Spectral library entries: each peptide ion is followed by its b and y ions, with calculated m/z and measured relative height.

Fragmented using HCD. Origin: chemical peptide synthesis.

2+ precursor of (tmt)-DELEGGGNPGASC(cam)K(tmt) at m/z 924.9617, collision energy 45
- 345.197,94 b1
- 376.276,26 y1
- 474.240,100 b2
- 536.306,17 y2
- 587.324,29 b3
- 623.338,16 y3
- 694.376,6 y4
- 716.366,22 b4
- 751.397,6 y5
- 773.388,9 b5
- 830.409,11 b6
- 848.450,22 y6
- 887.431,9 b7
- 962.493,1 y7
- 1001.474,14 b8
- 1019.514,1 y8
- 1076.536,1 y9
- 1098.526,1 b9
- 1133.557,1 y10
- 1155.548,1 b10

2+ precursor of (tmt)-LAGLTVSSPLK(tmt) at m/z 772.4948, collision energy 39
- 343.254,74 b1
- 376.276,71 y1
- 414.291,43 b2
- 430.276,4 y6++
- 471.313,44 b3
- 489.360,3 y2
- 584.397,44 b4
- 586.413,100 y3
- 673.445,35 y4
- 685.445,49 b5
- 760.477,53 y5
- 784.513,28 b6
- 859.545,19 y6
- 871.545,25 b7
- 958.577,27 b8
- 960.593,27 y7
- 1073.677,4 y8
- 1130.698,16 y9
- 1168.714,8 b10
- 1201.735,22 y10

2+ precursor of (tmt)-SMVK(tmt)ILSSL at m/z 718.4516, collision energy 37
- 132.102,1 y1
- 219.134,6 y2
- 306.166,2 y3
- 317.202,22 b1
- 448.243,23 b2
- 452.788,63 b4++
- 494.834,3 y7++
- 509.330,92 b5++
- 547.311,23 b3
- 565.872,100 b6++
- 609.388,69 b7++
- 652.904,29 b8++
- 889.592,12 y6
- 904.569,6 b4
- 988.660,6 y7
- 1017.653,3 b5
- 1119.701,8 y8

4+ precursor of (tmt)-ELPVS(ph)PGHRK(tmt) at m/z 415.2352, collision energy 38
- 266.692,1 y2++
- 275.175,6 y5+++
- 335.222,6 y3++
- 359.213,100 b1
- 363.732,16 y4++
- 376.276,16 y1
- 412.259,47 y5++
- 472.297,96 b2
- 569.350,2 b3
- 668.418,1 b4

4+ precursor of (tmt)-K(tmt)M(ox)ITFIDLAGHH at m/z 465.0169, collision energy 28
- 156.077,42 y1
- 211.101,3 y4++
- 267.643,6 y5++
- 293.136,4 y2
- 294.218,3 b1++
- 325.156,3 y6++
- 350.157,18 y3
- 367.735,5 b2++
- 381.698,2 y7++
- 421.194,40 y4
- 424.277,10 b3++
- 474.801,42 b4++
- 534.278,11 y5
- 548.335,100 b5++
- 604.878,15 b6++
- 649.305,30 y6
- 662.391,74 b7++
- 718.933,7 b8++
- 762.389,3 y7

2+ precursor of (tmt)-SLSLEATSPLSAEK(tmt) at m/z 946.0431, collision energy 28
- 317.202,37 b1
- 376.276,81 y1
- 430.286,54 b2
- 505.318,30 y2
- 517.318,47 b3
- 576.355,28 y3
- 630.402,48 b4
- 663.387,31 y4
- 759.445,76 b5
- 830.482,54 b6
- 873.524,100 y6
- 931.530,58 b7
- 960.556,50 y7
- 1018.562,48 b8
- 1061.604,35 y8
- 1132.641,40 y9
- 1261.684,22 y10
- 1315.731,5 b11
- 1374.768,11 y11
- 1386.768,3 b12
- 1461.800,12 y12
- 1574.884,4 y13

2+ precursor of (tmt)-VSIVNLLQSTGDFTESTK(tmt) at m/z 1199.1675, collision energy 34
- 329.239,70 b1
- 376.276,53 y1
- 416.271,81 b2
- 477.323,34 y2
- 529.355,96 b3
- 564.355,67 y3
- 628.423,100 b4
- 693.398,24 y4
- 742.466,96 b5
- 794.446,23 y5
- 855.550,92 b6
- 941.514,56 y6
- 968.634,65 b7
- 1056.541,9 y7
- 1096.693,39 b8
- 1113.562,31 y8
- 1183.725,12 b9
- 1214.610,26 y9
- 1284.772,5 b10
- 1301.642,46 y10
- 1341.794,2 b11
- 1429.701,24 y11
- 1456.821,13 b12
- 1542.785,21 y12
- 1603.889,1 b13
- 1655.869,5 y13
- 1769.912,10 y14
- 1833.980,2 b15
- 1868.980,5 y15

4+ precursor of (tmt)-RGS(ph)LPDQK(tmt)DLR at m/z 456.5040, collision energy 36
- 175.119,17 y1
- 193.639,3 b1++
- 222.150,7 b2++
- 288.203,100 y2
- 305.649,10 b3++
- 367.547,4 y7+++
- 380.748,1 y4++
- 443.293,2 b2
- 444.777,15 y5++
- 468.231,4 b6++
- 502.290,6 y6++
- 512.604,21 b9+++
- 550.817,27 y7++
- 607.359,6 y8++

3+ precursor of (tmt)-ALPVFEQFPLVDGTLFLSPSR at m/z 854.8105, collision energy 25
- 359.204,34 y3
- 414.291,14 b2
- 446.236,56 y4
- 559.320,15 y5
- 610.413,48 b4
- 701.390,63 y13++
- 706.388,28 y6
- 757.481,52 b5
- 774.925,20 y14++
- 819.472,10 y7
- 886.524,20 b6
- 920.520,24 y8
- 977.541,27 y9
- 1014.582,52 b7
- 1092.568,46 y10
- 1161.651,100 b8
- 1191.637,18 y11
- 1304.721,10 y12
- 1371.787,8 b10
- 1401.774,88 y13
- 1548.842,7 y14

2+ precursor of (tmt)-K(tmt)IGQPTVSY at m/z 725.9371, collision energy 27
- 182.081,2 y1
- 269.113,6 y2
- 368.182,1 y3
- 443.300,25 b4++
- 491.826,4 b5++
- 542.350,67 b6++
- 566.282,16 y5
- 587.428,8 b1
- 591.884,100 b7++
- 635.400,63 b8++
- 700.512,5 b2
- 757.534,5 b3
- 864.446,1 y8
- 885.592,35 b4
- 1083.693,6 b6
- 1182.761,4 b7